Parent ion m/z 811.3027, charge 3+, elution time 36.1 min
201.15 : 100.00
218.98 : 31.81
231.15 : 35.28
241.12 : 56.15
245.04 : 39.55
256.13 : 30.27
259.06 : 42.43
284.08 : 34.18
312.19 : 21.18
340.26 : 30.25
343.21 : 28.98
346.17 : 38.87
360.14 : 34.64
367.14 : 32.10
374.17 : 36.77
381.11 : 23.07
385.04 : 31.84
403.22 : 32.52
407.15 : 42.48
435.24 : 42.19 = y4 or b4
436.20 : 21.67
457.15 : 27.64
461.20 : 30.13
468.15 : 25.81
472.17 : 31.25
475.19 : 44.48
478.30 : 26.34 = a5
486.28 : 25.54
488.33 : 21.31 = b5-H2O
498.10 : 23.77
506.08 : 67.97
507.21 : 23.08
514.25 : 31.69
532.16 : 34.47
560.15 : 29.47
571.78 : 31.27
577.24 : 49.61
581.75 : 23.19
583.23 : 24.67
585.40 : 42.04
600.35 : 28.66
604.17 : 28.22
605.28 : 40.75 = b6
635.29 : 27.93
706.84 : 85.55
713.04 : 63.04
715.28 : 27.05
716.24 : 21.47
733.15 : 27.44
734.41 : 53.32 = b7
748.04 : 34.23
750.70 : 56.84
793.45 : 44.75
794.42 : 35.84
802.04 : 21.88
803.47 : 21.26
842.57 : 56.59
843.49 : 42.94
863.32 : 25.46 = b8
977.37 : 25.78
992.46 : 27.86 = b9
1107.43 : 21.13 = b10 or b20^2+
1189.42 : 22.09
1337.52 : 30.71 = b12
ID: YGVDAVEEEDDDEDETEGSEEA
Confidence: 0.90
PTMs: none; Calculated mass: 2430.8830 Da; Precursor mass error: +1.3 ppm; Intensity explained: 13%; Backbone bonds with an ion: 5 of 21; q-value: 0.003; Precursor neutral mass: 2430.886 Da

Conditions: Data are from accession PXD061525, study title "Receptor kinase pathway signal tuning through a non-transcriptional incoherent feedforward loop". Derived from Arabidopsis thaliana. Sample conditions: treatment: CLE45 peptide; material: roots; dose: 20 nM; time: 3 h treatment; extract: anti-GFP immunoprecipitate, gel lane 15-250 kDa. Proteolysis was carried out with trypsin. The peptides were measured on Orbitrap Fusion. MS2 resolution: low (0.5 m/z tolerance).